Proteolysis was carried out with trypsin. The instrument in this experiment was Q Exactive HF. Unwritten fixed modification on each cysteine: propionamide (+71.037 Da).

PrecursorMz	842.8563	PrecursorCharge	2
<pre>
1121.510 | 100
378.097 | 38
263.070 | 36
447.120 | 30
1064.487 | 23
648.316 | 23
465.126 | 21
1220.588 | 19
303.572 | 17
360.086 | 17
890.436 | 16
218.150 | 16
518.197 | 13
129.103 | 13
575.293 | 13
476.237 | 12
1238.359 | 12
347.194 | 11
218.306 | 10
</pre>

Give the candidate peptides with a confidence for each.
M(ox)DDSVGCLETAEEAK
Conf.: confident, 99%
Next best: none close

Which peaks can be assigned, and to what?
y1-H2O at 129.103, y2 at 218.150, b2 at 263.070, y3 at 347.194, b3-H2O at 360.086, b3 at 378.097, b4-H2O at 447.120, b4 at 465.126, y4 at 476.237, y6 at 648.316, y8 at 890.436, y9 at 1064.487, y10 at 1121.510, y11 at 1220.588

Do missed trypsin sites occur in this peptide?
None.

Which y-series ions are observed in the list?
y2, y3, y4, y6, y8, y9, y10 and y11.

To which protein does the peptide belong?
Myosin-9 (MYH9, F1MQ37), residues 1373 to 1387 (other genes whose proteins hold it: 1).